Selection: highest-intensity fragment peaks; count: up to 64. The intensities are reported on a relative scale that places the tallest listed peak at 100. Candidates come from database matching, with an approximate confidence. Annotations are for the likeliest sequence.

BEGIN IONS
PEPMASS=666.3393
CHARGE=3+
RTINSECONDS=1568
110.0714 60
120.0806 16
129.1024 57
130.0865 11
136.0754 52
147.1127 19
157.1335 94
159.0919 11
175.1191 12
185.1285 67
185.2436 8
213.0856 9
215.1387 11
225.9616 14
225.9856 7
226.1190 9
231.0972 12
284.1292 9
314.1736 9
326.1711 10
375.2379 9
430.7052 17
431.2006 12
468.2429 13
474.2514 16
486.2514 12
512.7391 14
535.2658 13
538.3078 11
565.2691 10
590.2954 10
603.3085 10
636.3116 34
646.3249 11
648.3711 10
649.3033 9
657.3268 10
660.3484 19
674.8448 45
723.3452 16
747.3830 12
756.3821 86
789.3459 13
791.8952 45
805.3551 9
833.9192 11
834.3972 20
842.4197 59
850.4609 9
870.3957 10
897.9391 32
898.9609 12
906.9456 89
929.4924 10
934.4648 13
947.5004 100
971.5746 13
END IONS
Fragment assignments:
175.1191  y1 +R
535.2658  y5
636.3116  y6 +T
850.4609  y8 +TL
947.5004  y9 +P
474.2514  y9++
538.3078  y10++ +K
646.3249  y12++ +SE
674.8448  y13++ +G
756.3821  y14++ +Y
791.8952  y15++ +A
842.4197  y16++ +T
906.9456  y17++ +E
185.1285  b2 +AL
314.1736  b3 +E
486.2514  b5 +TA
431.2006  y4-NH3
929.4924  y9-H2O
747.3830  y14-H2O++
833.9192  y16-NH3++
897.9391  y17-H2O++
468.2429  b5-H2O
565.2691  b11-H2O++
157.1335  a2
213.0856  internal ET-H2O
215.1387  internal TL
231.0972  internal ET
136.0754  imm Y
ID: ALETAYGSEKPTLTSAAMR
Posterior probability: 99%
Bonds covered: 12 of 18 | Neutral mass: 1995.996 Da

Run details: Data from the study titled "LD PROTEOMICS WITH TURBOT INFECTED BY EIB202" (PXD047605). Sample species: Scophthalmus maximus. Conditions of this sample: material: liver lipid droplets; time: 48 hours post-injection; treatment: PBS injection (control). The digest was prepared with trypsin. Data were collected with HCD fragmentation on Q Exactive HF.